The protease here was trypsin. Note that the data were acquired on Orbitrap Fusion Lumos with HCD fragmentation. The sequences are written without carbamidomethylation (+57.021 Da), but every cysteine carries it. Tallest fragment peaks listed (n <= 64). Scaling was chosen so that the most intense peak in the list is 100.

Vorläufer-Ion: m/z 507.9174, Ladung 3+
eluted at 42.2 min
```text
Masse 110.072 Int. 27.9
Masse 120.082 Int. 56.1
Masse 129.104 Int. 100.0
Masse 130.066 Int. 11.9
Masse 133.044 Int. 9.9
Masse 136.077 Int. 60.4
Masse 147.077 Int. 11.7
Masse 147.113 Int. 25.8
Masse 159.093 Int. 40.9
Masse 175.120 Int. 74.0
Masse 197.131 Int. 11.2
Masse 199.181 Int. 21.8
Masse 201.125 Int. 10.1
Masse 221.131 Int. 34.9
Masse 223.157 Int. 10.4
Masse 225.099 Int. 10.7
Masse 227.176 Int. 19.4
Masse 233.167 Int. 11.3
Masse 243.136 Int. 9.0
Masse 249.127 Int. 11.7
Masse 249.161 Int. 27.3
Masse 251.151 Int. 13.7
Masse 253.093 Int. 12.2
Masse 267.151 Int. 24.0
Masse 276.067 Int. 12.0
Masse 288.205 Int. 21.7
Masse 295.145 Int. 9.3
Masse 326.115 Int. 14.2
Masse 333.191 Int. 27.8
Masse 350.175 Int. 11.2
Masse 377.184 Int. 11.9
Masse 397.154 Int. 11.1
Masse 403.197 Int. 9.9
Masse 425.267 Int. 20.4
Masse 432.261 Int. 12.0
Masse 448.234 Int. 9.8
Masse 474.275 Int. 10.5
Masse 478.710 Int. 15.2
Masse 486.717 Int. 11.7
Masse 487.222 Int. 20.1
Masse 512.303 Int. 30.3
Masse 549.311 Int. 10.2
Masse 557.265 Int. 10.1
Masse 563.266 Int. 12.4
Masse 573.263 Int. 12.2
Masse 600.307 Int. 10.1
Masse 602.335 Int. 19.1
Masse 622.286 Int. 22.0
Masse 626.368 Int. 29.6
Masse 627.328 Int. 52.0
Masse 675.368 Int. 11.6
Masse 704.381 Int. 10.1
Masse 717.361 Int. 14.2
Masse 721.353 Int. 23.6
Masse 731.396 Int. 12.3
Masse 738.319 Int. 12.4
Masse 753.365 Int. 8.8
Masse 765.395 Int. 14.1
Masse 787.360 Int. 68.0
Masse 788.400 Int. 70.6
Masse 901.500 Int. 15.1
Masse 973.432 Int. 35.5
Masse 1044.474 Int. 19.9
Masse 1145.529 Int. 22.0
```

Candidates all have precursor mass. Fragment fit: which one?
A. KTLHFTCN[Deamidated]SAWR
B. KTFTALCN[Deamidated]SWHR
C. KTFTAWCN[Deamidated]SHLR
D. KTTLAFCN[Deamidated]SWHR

Candidate C, KTFTAWCN[Deamidated]SHLR. b and y ion matches: 1 for A, 7 for B, 12 for C and 1 for D.

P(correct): 0.99
Annotated peaks: 175.120 (y1), 787.360 (y6), 120.082 (imm F), 627.328 (y5), 159.093 (imm W), 973.432 (y7), 512.303 (y4), 110.072 (imm H), 1145.529 (y9), 288.205 (y2), 425.267 (y3), 487.222 (y7^2), 1044.474 (y8), 478.710 (y7-NH3^2), 573.263 (y9^2), 350.175 (internal-TFT), 549.311 (b5), 133.044 (imm C(cam))